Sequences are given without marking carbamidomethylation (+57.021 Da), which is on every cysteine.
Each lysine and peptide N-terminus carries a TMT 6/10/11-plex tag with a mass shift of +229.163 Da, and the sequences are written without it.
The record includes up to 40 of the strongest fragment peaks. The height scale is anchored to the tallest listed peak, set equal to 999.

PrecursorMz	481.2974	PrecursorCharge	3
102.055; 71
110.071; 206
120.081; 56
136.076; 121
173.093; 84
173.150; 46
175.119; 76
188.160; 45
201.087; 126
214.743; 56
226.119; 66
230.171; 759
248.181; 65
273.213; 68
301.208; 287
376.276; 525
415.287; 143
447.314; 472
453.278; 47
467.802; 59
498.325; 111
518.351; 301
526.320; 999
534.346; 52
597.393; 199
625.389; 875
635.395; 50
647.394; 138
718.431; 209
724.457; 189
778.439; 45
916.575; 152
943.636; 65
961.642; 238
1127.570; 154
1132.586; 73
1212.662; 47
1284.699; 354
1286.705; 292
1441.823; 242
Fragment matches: 376.276 [y1]; 447.314 [y2]; 518.351 [y3]; 647.394 [y4]; 718.431 [y5]; 916.575 [y7]; 301.208 [b1]; 526.320 [b3]; 625.389 [b4]; 724.457 [b5]; 273.213 [a1]; 498.325 [a3]; 597.393 [a4]; 173.093 [int. AE-CO]; 201.087 [int. AE]; 226.119 [int. PQ]; 102.055 [immonium E]; 230.171 [intact tag]
Sequence: APQVVAEAAK
Assignment confidence: very strong, 99%
Modified residues: only the fixed ones | Elemental formula: C59[13C]8H114N14[15N]2O18 | Share of listed intensity explained: 69% | Backbone bonds with an ion: 8 of 9 | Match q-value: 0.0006 | Protein's organism: Homo sapiens | Order not fixed by the main ion series: P2-Q3

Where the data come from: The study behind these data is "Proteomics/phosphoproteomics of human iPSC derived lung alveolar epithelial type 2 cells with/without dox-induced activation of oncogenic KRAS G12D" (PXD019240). Species: Homo sapiens. The sample: strain: iPSC line with NKX2-1 GFP and SFTPC tdTomato reporters; material: iPSC-derived alveolar epithelial type 2 cells; genotype: doxycycline-inducible KRAS G12D in AAVS1; extract: whole proteome; tmt mix: doxycycline vs vehicle. The enzyme used for digestion was trypsin. Run on Q Exactive HF-X. Peaks come from MaxQuant's processed lists, in which most multiply charged fragments are given as 1+.